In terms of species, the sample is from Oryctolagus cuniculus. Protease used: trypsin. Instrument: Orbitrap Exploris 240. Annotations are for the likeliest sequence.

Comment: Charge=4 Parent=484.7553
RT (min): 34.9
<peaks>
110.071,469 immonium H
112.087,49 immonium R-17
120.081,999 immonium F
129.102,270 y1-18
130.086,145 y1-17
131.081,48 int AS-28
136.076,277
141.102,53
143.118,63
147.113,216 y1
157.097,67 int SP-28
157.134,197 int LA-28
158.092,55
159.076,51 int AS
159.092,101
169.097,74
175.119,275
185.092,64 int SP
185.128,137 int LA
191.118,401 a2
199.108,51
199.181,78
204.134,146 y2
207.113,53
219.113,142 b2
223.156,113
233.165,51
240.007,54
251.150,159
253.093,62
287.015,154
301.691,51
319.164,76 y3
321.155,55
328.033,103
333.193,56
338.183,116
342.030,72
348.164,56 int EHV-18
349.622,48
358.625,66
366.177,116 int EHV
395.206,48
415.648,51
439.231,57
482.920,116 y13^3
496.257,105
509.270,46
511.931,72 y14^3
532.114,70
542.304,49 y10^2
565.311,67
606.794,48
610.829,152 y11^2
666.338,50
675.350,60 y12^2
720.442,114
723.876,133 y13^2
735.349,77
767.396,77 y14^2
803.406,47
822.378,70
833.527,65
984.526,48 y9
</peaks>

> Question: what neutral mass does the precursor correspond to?
Computed: 1934.992 Da. Method: (m/z − 1.00728) × 4.

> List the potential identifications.
AFLASPEHVNRPINAN(deam)GK, 90%

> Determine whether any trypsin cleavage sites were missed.
Zero missed sites.